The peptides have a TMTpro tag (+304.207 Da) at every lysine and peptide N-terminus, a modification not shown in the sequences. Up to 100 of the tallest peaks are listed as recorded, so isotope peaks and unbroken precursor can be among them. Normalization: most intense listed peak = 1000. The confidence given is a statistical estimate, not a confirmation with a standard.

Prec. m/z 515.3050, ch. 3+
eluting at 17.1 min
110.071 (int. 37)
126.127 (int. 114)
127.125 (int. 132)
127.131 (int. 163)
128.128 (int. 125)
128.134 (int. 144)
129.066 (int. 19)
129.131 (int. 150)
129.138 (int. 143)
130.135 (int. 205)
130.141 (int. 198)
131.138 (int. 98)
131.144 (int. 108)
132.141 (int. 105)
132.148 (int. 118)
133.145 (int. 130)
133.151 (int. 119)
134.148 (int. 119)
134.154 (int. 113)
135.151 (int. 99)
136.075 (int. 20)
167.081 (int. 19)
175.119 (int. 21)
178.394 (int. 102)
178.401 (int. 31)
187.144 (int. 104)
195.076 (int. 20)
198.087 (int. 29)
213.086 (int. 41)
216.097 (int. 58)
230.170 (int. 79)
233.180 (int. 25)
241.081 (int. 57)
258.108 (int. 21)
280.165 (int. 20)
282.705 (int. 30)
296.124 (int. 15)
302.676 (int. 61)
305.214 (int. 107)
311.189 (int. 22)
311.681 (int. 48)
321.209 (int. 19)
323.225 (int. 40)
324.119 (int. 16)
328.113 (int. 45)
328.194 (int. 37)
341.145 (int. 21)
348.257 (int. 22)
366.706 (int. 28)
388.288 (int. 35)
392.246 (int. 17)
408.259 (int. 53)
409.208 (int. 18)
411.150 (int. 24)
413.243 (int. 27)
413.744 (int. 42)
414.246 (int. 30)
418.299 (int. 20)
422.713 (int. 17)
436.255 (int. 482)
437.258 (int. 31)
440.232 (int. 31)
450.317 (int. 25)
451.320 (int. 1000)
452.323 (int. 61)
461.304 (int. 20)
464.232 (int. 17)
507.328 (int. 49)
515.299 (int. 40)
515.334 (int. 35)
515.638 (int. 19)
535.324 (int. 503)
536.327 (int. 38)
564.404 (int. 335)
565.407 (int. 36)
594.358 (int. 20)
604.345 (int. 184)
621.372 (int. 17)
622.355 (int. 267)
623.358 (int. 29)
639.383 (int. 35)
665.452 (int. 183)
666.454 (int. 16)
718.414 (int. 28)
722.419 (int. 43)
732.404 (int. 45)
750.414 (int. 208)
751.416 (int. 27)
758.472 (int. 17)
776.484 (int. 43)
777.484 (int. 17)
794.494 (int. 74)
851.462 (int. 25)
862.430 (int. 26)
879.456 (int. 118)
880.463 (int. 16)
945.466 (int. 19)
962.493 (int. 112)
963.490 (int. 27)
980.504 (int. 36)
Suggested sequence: MVSQETIK
Chance of being right: 99%
Runners-up: none in contention
Mods: only the fixed ones | Precursor mass error: -0.3 ppm | Matched intensity: 82% | Bond coverage: 7 of 7 | Observed mass: 1542.893 Da
Assigned peaks:
  126.127 reporter
  127.125 reporter
  127.131 reporter
  128.128 reporter
  128.134 reporter
  129.131 reporter
  129.138 reporter
  130.135 reporter
  130.141 reporter
  131.138 reporter
  131.144 reporter
  132.141 reporter
  132.148 reporter
  133.145 reporter
  133.151 reporter
  134.148 reporter
  134.154 reporter
  135.151 reporter
  198.087 int SQ-H2O
  216.097 int SQ
  258.108 int QE
  282.705 y2 2+
  305.214 intact tag
  408.259 a1
  436.255 b1
  437.258 b1 iso1
  451.320 y1
  452.323 y1 iso1
  507.328 a2
  535.324 b2
  536.327 b2 iso1
  564.404 y2
  565.407 y2 iso1
  594.358 a3
  604.345 b3-H2O
  622.355 b3
  623.358 b3 iso1
  665.452 y3
  666.454 y3 iso1
  722.419 a4
  732.404 b4-H2O
  750.414 b4
  751.416 b4 iso1
  776.484 y4-H2O
  777.484 y4-H2O iso1
  794.494 y4
  851.462 a5
  862.430 b5-NH3
  879.456 b5
  880.463 b5 iso1
  962.493 b6-H2O
  963.490 b6-H2O iso1
  980.504 b6

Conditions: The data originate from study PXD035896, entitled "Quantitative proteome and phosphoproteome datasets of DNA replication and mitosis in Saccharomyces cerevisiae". The specimen is from Saccharomyces cerevisiae. Conditions of this sample: strain: W303; material: cells; genotype: wild type; medium: YEPD (yeast extract, peptone, glucose); method: TMT isobaric labelling. For digestion, trypsin was used. Acquired with HCD fragmentation.